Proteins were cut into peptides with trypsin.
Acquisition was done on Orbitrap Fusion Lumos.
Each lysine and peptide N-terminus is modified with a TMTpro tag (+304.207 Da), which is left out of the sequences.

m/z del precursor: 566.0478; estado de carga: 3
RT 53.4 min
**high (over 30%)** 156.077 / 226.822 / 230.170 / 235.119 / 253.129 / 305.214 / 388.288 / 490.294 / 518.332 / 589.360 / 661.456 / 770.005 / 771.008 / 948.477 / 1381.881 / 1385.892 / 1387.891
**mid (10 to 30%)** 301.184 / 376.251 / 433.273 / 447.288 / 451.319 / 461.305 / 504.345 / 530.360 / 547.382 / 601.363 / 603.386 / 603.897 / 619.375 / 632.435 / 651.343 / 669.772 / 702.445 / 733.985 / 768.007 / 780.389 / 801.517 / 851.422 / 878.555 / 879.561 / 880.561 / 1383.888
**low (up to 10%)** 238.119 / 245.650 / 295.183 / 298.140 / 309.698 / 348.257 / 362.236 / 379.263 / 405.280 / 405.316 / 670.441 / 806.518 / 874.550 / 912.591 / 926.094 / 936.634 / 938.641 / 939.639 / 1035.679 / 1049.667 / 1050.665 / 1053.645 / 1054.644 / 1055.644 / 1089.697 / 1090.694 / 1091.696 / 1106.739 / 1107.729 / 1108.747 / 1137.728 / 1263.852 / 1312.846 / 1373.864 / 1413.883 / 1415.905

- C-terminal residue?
  K, lysine.

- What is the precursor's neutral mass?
  Mass (neutral) 1695.122 Da, computed as (m/z − 1.00728) × 3.

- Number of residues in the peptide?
  7 amino acid residues.

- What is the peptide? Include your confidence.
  {"QGIKPLK": 0.98}

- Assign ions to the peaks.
  451.319 y1, 661.456 y3, 547.382 y4^2+, 1263.852 y6, 632.435 y6^2+, 433.273 b1, 490.294 b2, 1035.679 b4, 405.280 a1, 305.214 cleaved tag